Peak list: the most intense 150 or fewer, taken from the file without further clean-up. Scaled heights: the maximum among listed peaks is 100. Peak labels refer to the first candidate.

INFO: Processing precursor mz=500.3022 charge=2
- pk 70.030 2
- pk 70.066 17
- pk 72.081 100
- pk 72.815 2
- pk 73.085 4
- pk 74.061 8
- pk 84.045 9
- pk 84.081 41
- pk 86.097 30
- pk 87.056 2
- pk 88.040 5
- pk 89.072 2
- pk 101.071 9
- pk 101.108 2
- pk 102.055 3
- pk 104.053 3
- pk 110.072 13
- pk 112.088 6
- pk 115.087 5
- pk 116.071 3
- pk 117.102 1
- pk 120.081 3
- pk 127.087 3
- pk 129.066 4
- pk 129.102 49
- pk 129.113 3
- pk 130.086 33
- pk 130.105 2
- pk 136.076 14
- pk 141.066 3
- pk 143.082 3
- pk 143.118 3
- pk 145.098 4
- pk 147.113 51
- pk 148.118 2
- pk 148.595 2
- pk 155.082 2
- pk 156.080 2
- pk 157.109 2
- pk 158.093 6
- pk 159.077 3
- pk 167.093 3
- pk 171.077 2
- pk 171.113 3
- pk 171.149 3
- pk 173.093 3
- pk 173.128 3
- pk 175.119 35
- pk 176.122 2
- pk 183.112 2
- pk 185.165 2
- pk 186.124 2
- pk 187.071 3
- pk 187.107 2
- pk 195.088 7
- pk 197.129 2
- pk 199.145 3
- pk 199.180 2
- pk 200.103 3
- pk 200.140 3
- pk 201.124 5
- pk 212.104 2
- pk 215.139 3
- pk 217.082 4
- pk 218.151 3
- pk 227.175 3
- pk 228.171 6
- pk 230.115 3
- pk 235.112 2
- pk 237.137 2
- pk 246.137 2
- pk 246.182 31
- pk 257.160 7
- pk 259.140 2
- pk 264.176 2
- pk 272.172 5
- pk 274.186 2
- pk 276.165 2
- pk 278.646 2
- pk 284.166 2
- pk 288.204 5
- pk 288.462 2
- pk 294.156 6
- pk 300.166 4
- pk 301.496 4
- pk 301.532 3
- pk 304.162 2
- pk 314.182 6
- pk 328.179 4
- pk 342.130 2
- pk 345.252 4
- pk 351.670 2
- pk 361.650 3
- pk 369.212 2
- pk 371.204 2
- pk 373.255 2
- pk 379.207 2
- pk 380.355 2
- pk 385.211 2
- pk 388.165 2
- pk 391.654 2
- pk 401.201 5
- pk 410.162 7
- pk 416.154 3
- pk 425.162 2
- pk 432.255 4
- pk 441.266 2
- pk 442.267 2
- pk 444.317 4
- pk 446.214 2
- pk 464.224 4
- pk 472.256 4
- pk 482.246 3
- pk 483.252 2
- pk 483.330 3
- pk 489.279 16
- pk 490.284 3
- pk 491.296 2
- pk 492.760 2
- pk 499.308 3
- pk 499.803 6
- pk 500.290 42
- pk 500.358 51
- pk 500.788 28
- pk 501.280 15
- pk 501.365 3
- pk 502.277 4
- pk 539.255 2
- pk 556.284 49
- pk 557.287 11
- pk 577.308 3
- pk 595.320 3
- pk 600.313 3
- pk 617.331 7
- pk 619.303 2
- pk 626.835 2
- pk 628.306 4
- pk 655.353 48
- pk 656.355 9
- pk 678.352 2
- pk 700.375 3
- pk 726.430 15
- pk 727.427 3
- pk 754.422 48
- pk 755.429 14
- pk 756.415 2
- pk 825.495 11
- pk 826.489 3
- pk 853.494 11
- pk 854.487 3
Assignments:
147.113 y1
246.182 y2
345.252 y3
444.317 y4
556.284 b4
278.646 b4(2+)
655.353 b5
328.179 b5(2+)
754.422 b6
853.494 b7
129.102 y1-18
130.086 y1-17
228.171 y2-18
539.255 b4-17
726.430 a6
825.495 a7
491.296 precursor-18(2+)
171.149 internal VV-28
199.145 internal VV
72.081 immonium V
84.081 immonium K-17
86.097 immonium L/I
87.056 immonium N
88.040 immonium D
101.108 immonium K
112.088 immonium R-17
129.113 immonium R
73.085 immonium V 13C
130.105 y1-18 13C
148.118 y1 13C
557.287 b4 13C
656.355 b5 13C
727.427 a6 13C
755.429 b6 13C
Best candidate: [Carbamidomethyl]-RLNDVVVK - long shot, 35% or RLND[Carbamidomethyl]VVVK - long shot, 10%
Neutral mass: 998.590 Da

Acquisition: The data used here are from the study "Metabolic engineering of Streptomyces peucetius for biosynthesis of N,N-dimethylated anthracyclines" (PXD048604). The sample was obtained from Streptomyces peucetius subsp. caesius. The protein sample was treated with trypsin for digestion. Measured on Q Exactive HF (HCD).